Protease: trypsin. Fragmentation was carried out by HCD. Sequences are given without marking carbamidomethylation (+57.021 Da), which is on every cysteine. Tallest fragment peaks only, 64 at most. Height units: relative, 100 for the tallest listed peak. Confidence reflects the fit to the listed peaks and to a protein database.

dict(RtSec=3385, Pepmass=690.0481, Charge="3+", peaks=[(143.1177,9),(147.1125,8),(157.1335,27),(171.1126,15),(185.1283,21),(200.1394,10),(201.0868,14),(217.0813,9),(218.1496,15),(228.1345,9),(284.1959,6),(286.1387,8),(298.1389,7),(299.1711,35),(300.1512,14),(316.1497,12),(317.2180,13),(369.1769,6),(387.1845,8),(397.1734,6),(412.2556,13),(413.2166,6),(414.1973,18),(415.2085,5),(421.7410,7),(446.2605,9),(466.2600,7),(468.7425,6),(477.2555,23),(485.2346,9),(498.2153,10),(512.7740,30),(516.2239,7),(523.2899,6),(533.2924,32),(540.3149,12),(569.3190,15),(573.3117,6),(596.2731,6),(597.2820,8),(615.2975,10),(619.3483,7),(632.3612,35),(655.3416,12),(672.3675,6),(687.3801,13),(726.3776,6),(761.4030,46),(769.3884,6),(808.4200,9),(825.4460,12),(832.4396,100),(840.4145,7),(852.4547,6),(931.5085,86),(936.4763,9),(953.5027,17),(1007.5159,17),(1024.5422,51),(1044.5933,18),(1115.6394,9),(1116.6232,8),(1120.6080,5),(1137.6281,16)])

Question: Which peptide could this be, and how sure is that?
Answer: ALNLQDK(ac)QAIVAEVSEVAK - 0.99

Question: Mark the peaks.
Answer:
832.4396  y8
931.5085  y9
1024.5422  b9
761.4030  y7
632.3612  y6
299.1711  b3
533.2924  y5
512.7740  b9++
157.1335  a2
477.2555  b8++
185.1283  b2
414.1973  QDK(ac) internal
1044.5933  y10
953.5027  b8
1007.5159  b9-NH3
1137.6281  b10
171.1126  VA internal
218.1496  y2
569.3190  b10++
201.0868  AE internal
317.2180  y3
412.2556  b4
316.1497  EVS internal
655.3416  b6
825.4460  b7
540.3149  b5
200.1394  y2-H2O
808.4200  b7-NH3
485.2346  DK(ac)QA internal
446.2605  y4
936.4763  b8-NH3
1115.6394  y11
143.1177  immonium K(ac)
217.0813  SE internal
228.1345  LN internal
147.1125  y1
387.1845  AEVS internal
286.1387  DK(ac) internal
298.1389  EVS-H2O internal
466.2600  y9++
468.7425  b8-NH3++
284.1959  AIV internal
523.2899  b5-NH3
1120.6080  b10-NH3

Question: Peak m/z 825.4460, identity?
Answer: m/z 825.4460 is b7: the first 7 residues (ALNLQDK), charge 1+.